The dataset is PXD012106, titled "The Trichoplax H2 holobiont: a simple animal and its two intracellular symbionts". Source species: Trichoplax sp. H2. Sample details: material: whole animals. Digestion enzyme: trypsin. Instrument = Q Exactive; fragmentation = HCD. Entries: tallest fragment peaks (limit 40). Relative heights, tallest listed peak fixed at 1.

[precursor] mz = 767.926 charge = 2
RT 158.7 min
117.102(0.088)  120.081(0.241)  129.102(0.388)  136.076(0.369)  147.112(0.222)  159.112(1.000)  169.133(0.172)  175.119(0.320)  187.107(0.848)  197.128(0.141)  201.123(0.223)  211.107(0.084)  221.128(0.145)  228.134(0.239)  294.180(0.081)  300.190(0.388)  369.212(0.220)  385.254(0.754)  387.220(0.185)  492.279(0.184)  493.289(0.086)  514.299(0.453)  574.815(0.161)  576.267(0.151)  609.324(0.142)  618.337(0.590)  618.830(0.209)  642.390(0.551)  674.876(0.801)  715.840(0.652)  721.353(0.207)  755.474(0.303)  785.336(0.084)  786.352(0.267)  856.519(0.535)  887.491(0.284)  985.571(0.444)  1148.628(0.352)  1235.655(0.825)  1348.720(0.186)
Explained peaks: y1 +R (175.119); y3 +PL (385.254); y4 +E (514.299); y5 +K (642.390); y6 +I (755.474); y7 +T (856.519); y8 +E (985.571); y8++ (493.289); y9 +Y (1148.628); y9++ (574.815); y10 +S (1235.655); y10++ (618.337); y11 +I (1348.720); y11++ (674.876); b2 +SV (187.107); b3 +I (300.190); b4 +S (387.220); y10-H2O++ (609.324); b4-H2O (369.212); a2 (159.112); int(IS) (201.123); imm(Y) (136.076)
ID: SVISYETIKEPLR
How sure: very strong
Mods: none; Monoisotopic mass: 1533.8403 Da; Intensity explained: 72%; Bonds covered: 10 of 12; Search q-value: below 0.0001; Residues the ladder does not order: S1-V2, P11-L12